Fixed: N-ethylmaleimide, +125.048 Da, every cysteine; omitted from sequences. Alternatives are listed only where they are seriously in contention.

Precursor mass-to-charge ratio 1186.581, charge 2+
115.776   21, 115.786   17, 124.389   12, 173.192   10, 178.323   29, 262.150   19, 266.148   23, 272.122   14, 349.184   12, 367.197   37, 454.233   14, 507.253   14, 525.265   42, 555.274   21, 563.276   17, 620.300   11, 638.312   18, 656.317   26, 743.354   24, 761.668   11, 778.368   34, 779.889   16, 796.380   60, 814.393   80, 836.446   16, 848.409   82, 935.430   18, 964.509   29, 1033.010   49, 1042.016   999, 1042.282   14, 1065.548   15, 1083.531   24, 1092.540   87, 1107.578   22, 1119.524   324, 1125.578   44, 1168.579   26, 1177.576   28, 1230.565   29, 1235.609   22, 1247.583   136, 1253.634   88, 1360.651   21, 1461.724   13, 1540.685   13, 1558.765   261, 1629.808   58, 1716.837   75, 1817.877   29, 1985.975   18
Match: STTPPATSAPTIQPSSPSTTAESR (confidence 99%)
Modified residues: none
Chemical formula: C98H162N28O40
Intensity explained: 88%
Cleavages seen: 13 of 23
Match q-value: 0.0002
Source protein: Putative phospholipid binding protein (FGENESH: predicted gene_8.412, A0A0K3CNE2)
Protein positions: 536-559
Species: Rhodotorula toruloides
Residues whose order the peaks leave open: S1-T2, P5-A6, T11-I12, P14-S16, P17-T19, T20-E22, S23-R24
Ion assignments:
262.15 y2
266.15 int PPA
272.12 b3-H2O
367.20 int TPPA
525.27 int PPATSA
555.27 b6
563.28 y5
638.31 b7-H2O
656.32 b7
743.35 b8
779.89 y15^2+
796.38 b9-H2O
814.39 b9
848.41 y8
1033.01 y21-H2O^2+
1042.02 y21^2+
1083.53 y22-H2O^2+
1092.54 y22^2+
1119.52 y11
1125.58 b12
1177.58 parent-H2O^2+
1230.57 y12-NH3
1247.58 y12
1253.63 b13
1461.72 y14
1558.77 y15
1629.81 y16
1716.84 y17
1817.88 y18
1985.98 y20

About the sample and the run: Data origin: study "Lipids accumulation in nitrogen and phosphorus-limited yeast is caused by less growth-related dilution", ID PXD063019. Species listed for the study: Yarrowia lipolytica and Rhodotorula toruloides. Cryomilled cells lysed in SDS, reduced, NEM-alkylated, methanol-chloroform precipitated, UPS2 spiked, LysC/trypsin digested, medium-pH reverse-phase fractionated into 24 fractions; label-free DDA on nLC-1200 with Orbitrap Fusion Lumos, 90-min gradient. Recorded for this sample: strain: IFO0880; material: cells; method: label-free data-dependent acquisition, Orbitrap Fusion Lumos. The peptides come from proteins digested with trypsin. Precursors were fragmented using HCD.